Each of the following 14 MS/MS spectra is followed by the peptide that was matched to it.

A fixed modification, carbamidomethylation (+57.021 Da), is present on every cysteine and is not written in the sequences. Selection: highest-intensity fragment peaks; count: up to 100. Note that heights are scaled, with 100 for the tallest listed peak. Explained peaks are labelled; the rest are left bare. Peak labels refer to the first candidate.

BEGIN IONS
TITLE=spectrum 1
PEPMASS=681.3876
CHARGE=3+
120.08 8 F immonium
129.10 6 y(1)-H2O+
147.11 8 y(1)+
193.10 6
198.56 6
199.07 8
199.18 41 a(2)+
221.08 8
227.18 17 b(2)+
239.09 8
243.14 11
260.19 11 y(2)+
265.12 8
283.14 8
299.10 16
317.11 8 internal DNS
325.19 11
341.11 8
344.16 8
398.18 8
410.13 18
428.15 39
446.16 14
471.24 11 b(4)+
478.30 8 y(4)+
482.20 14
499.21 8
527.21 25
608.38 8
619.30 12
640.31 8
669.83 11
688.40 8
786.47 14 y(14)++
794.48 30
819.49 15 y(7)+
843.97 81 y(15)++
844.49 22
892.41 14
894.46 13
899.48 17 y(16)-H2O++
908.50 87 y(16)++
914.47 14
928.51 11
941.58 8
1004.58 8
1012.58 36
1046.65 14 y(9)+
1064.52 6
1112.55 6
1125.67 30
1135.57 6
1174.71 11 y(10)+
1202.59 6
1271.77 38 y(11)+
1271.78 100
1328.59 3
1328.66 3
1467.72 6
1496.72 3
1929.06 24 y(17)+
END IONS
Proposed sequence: ILEDNSVPQVKDIIFAIK, 99%

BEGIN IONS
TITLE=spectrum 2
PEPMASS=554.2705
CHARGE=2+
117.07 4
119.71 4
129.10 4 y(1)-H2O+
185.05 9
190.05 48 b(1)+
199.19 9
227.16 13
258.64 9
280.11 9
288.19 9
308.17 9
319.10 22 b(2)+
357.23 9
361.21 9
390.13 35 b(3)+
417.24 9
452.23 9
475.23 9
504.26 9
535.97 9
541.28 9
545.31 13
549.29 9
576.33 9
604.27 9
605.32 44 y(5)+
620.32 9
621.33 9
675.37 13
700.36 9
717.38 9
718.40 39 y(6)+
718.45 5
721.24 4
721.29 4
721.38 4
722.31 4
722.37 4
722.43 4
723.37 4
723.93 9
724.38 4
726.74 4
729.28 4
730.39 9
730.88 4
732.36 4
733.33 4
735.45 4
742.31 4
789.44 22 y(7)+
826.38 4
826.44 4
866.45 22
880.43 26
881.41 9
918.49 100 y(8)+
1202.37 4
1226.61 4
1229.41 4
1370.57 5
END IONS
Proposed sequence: [+42.0106]-M[+15.9949]EALKSENK, 95%

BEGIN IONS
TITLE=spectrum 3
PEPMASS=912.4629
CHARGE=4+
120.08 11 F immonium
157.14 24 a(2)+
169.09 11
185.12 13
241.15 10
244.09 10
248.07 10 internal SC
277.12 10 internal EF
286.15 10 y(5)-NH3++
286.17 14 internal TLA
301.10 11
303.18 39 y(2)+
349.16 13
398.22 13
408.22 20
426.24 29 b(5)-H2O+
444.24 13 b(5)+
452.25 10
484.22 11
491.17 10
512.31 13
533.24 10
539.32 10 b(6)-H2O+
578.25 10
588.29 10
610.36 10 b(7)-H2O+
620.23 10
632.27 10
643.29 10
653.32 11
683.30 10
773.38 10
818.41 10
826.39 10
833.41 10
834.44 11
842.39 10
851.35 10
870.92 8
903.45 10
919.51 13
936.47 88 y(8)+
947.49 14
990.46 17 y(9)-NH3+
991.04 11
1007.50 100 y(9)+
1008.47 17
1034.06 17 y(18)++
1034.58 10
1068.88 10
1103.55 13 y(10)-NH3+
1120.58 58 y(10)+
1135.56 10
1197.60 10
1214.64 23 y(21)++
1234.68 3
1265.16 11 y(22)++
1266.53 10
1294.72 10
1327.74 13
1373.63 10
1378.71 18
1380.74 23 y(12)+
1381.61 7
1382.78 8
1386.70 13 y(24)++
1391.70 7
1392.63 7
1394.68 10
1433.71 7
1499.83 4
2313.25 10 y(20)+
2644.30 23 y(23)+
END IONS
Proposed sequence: ALGTTLASCQDTDFVSTQIKEFLIAPNHLGDQR, 90%

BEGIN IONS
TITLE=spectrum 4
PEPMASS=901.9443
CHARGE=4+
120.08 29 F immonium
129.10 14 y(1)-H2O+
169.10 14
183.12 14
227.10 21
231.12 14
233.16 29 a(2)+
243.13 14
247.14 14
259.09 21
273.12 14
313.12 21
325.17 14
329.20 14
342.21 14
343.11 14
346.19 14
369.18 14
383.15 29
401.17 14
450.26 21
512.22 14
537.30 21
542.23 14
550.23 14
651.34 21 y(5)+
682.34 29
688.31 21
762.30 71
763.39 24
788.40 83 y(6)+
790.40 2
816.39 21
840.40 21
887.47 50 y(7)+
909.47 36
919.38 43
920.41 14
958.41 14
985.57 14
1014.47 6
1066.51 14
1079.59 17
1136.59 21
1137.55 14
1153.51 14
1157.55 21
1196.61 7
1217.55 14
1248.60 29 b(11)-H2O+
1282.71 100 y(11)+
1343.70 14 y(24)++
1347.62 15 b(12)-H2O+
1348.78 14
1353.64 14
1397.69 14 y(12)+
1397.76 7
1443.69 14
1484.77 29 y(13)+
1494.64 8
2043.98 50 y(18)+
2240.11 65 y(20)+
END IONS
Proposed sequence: IFEEDGVEFISVPVPEFADSDPANIVHDFNKK, 90%

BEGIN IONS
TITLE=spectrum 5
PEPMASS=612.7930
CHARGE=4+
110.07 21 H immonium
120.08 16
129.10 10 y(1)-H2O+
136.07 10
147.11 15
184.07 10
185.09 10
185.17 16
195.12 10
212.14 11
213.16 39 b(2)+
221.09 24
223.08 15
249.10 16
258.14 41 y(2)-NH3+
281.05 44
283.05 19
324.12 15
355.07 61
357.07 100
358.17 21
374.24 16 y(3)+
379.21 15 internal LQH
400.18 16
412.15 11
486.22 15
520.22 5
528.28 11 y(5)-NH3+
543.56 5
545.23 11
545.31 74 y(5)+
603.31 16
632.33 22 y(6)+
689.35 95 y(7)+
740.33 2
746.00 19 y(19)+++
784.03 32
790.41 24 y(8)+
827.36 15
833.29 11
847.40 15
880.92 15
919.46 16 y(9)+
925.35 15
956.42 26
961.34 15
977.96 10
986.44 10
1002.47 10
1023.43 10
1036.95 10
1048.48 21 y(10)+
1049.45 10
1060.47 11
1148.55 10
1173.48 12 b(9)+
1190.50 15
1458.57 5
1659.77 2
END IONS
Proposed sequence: VLQHYQECDKVEETGSGNVQK, 90%

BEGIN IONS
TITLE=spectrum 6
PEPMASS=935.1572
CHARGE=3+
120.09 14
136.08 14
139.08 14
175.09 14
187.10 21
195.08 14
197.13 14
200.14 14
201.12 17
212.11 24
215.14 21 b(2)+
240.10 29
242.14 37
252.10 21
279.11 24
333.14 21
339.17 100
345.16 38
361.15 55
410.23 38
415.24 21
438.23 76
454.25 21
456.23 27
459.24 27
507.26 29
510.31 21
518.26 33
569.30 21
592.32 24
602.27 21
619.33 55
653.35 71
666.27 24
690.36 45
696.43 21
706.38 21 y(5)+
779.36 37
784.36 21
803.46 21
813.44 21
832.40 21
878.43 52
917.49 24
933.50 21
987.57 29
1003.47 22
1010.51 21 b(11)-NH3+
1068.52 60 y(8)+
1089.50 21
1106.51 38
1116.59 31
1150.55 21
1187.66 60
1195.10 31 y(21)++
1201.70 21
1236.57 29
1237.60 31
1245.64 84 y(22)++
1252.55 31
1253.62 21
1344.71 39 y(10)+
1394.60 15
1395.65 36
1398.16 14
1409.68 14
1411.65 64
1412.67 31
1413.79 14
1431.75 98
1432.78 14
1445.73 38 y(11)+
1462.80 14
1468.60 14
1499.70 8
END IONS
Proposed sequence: LTVTGPTATANIFATYLPQHMTLWR, 90%

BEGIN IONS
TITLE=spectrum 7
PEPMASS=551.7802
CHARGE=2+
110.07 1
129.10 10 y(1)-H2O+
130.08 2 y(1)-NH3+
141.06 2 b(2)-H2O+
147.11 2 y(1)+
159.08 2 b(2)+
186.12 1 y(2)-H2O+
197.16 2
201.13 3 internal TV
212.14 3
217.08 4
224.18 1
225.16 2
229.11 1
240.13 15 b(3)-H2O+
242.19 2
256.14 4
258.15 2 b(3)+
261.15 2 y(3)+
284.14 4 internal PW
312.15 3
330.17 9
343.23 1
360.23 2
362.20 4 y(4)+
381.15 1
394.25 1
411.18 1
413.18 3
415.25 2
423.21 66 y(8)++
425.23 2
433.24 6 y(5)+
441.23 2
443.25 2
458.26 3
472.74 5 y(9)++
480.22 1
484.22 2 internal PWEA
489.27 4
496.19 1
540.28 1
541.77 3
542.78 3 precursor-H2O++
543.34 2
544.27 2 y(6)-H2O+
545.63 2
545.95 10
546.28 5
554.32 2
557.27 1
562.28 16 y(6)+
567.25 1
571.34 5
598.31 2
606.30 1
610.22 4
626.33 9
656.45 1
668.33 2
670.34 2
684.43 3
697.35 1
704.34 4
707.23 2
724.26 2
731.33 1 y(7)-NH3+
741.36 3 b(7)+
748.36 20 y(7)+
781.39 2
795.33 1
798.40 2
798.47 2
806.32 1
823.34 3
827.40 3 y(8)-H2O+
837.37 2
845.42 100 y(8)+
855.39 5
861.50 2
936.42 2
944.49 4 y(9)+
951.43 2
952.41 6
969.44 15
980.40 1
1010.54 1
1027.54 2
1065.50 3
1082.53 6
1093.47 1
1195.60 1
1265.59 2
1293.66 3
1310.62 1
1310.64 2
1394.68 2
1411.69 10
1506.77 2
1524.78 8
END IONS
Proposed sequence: GTVPWEATGGK, 99%

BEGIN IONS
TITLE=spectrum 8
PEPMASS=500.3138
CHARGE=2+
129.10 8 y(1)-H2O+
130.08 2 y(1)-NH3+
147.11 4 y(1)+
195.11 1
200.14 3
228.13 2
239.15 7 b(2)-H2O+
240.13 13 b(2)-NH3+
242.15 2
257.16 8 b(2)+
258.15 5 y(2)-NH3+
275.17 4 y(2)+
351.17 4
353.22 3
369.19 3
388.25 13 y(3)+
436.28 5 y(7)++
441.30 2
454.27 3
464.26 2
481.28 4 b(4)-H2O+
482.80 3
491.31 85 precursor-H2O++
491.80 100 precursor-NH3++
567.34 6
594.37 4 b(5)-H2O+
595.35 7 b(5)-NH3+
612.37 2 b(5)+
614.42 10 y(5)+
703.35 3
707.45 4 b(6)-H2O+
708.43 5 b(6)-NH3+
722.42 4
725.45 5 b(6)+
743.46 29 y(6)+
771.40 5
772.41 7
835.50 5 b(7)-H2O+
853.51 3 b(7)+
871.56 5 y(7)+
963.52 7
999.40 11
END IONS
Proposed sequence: QKELLLQK, 99%

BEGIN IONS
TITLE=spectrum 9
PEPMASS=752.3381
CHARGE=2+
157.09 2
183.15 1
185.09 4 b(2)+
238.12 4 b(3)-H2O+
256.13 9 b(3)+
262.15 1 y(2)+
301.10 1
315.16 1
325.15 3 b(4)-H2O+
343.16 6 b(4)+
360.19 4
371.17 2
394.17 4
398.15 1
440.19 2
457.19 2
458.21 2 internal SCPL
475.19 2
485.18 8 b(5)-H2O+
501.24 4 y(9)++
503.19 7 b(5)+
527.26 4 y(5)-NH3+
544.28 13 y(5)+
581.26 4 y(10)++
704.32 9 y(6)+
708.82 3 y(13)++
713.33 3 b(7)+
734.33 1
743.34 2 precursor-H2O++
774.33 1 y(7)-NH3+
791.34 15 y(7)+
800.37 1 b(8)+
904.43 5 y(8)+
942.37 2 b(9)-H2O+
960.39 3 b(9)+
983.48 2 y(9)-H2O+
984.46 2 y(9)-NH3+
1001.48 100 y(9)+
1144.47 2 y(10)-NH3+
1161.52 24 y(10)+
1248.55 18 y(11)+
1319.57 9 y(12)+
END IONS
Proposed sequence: SPASCPLSCPANSR, 99%

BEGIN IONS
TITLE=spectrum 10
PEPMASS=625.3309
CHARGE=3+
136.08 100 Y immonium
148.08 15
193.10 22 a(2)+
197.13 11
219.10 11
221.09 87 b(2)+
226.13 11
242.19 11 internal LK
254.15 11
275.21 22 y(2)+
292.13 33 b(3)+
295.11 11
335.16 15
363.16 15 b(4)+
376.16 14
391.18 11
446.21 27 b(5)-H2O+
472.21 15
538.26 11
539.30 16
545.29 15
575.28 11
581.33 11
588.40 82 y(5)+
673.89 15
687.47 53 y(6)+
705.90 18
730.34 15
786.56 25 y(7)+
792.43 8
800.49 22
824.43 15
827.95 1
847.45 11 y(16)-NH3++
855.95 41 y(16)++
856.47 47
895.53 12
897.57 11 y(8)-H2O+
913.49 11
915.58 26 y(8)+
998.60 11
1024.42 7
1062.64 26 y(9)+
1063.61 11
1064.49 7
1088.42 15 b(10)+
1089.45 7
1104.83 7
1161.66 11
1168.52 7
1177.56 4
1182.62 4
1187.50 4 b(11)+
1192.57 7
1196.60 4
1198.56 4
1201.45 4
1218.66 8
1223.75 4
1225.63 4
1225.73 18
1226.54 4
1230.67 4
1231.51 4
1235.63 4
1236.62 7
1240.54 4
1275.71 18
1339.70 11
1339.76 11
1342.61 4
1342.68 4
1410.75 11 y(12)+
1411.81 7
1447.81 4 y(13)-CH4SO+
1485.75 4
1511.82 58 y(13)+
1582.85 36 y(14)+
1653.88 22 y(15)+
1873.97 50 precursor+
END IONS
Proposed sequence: YGAATANYM[+15.9949]EVVSLLKK, 99%

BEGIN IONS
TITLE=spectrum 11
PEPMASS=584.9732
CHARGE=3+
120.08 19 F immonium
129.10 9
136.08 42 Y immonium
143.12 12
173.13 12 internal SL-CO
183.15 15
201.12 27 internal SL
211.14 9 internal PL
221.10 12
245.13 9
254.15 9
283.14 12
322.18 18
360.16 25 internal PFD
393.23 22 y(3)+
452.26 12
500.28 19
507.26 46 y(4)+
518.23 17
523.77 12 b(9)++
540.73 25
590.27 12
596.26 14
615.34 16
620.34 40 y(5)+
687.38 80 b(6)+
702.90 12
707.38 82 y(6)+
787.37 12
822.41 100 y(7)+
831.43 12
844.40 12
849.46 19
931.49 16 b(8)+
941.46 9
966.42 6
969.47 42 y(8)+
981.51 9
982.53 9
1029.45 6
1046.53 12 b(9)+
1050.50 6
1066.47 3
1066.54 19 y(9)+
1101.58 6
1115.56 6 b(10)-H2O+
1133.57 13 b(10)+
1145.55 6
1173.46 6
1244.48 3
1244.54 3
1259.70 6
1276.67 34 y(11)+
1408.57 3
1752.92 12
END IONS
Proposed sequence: YGQKPLPFDSLNAFR, 99%

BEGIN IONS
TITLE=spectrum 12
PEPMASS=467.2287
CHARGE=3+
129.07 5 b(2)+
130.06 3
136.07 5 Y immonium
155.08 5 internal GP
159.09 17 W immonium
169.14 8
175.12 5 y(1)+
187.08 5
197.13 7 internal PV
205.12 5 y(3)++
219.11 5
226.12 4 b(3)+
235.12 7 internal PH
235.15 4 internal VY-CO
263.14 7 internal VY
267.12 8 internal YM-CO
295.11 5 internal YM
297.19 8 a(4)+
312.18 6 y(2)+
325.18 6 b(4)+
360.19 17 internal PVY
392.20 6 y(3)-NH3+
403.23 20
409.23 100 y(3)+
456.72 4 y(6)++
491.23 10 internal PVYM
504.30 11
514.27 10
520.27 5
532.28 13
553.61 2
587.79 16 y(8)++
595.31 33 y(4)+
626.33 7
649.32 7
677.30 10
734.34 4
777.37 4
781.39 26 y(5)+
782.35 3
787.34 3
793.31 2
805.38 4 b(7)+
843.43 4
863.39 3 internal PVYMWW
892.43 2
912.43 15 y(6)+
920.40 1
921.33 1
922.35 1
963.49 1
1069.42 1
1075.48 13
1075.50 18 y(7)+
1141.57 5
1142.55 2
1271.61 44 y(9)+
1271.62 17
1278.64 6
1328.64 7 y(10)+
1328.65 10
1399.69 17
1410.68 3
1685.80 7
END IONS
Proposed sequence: AGPVYMWWPHR, 99%

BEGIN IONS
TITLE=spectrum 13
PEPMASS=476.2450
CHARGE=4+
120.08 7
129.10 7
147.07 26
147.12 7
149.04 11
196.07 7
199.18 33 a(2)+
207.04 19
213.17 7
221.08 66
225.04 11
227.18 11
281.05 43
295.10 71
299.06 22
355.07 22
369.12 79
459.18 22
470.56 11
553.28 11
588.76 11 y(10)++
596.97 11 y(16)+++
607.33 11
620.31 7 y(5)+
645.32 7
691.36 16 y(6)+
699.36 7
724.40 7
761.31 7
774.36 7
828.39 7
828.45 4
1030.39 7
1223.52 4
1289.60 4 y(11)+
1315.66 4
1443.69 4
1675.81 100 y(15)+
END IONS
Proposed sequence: LLSGNKLCGMHAEESKK, 90%

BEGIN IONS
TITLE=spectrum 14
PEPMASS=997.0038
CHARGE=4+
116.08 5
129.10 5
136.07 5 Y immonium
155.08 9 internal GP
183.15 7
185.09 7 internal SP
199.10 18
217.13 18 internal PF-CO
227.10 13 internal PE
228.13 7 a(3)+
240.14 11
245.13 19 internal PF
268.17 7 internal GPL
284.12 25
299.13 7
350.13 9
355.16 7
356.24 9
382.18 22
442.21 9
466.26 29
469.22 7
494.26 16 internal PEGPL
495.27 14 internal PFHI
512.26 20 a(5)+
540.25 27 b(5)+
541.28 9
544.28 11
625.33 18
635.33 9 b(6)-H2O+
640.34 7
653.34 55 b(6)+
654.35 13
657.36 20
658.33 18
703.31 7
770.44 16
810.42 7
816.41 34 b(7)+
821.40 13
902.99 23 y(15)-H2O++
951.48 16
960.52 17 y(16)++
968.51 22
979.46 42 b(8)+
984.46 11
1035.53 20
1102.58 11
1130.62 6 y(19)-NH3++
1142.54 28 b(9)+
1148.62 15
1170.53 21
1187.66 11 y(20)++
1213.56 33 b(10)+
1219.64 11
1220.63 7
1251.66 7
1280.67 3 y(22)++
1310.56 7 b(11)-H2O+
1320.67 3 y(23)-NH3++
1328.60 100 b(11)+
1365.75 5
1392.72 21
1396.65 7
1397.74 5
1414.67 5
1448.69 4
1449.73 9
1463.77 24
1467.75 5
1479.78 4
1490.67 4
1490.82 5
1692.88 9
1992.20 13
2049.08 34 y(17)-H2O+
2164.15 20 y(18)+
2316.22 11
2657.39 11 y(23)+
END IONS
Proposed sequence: ASPFHIYYYADPEGPLPFPYFERQTIIATEKNIP, 90%

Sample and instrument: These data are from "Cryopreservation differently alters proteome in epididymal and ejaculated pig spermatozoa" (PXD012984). The sample material stems from Sus scrofa domesticus. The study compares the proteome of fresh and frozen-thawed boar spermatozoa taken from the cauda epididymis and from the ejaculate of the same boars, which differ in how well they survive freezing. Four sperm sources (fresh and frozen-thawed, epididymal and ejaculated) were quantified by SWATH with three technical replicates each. Experimental condition: material: spermatozoa. Proteolysis was carried out with trypsin. Spectrometer: TripleTOF 5600.